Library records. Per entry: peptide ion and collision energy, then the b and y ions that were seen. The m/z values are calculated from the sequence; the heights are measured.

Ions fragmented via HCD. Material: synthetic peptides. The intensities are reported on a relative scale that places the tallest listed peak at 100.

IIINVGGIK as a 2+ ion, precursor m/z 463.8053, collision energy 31
147.1128 3 y1
227.1754 23 b2
260.1969 2 y2
317.2183 5 y3
374.2398 16 y4
473.3082 13 y5
587.3511 26 y6
700.4352 100 y7
813.5193 18 y8

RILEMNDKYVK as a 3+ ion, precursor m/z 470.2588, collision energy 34
147.1128 65 y1
246.1812 10 y2
270.1924 19 b2
379.2049 8 b6^2+
383.2765 45 b3
409.2445 14 y3
512.3191 100 b4
537.3395 9 y4
582.2975 15 b9^2+
643.3596 22 b5
652.3665 19 y5
757.4025 14 b6
766.4094 13 y6
872.4294 29 b7
1000.5244 12 b8

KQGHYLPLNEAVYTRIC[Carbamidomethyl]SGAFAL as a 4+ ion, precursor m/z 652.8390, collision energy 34
132.1019 100 y1
203.1390 47 y2
243.1344 7 b6^3+
257.1608 2 b2
307.6559 2 b5^2+
350.2074 6 y3
364.1979 8 b6^2+
394.2085 2 b10^3+
412.7243 11 b7^2+
451.2412 7 b4
469.2664 9 b8^2+
526.2878 20 b9^2+
590.8091 42 b10^2+
614.3045 10 b5
626.3276 45 b11^2+
675.8619 18 b12^2+
711.0300 3 b18^3+
727.3886 35 b6
757.3936 6 b13^2+
885.9680 3 b15^2+
937.5254 8 b8
942.5099 5 b16^2+
1022.5253 4 b17^2+
1051.5684 3 b9
1079.5537 4 y19^2+
1094.5520 15 b19^2+
1095.5615 11 y10
1130.0706 42 b20^2+
1180.6110 3 b10
1203.6047 4 b21^2+
1251.6481 3 b11

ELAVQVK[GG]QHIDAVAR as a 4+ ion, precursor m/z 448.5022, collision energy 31
175.1190 15 y1
243.1339 8 b2
246.1561 23 y2
314.1711 6 b3
322.6899 4 y6^2+
384.5475 6 y9^3+
391.2194 18 y7^2+
413.2395 5 b4
416.2616 37 y4
417.5703 17 y10^3+
455.2487 24 y8^2+
460.2565 10 y11^3+
493.2793 12 y12^3+
516.9584 3 y13^3+
531.2885 93 y5
576.3176 98 y9^2+
625.8518 100 y10^2+
644.3726 42 y6
689.8811 40 y11^2+
739.4153 7 y12^2+
774.9339 2 y13^2+
781.4315 29 y7
909.4901 15 y8
1151.6279 3 y9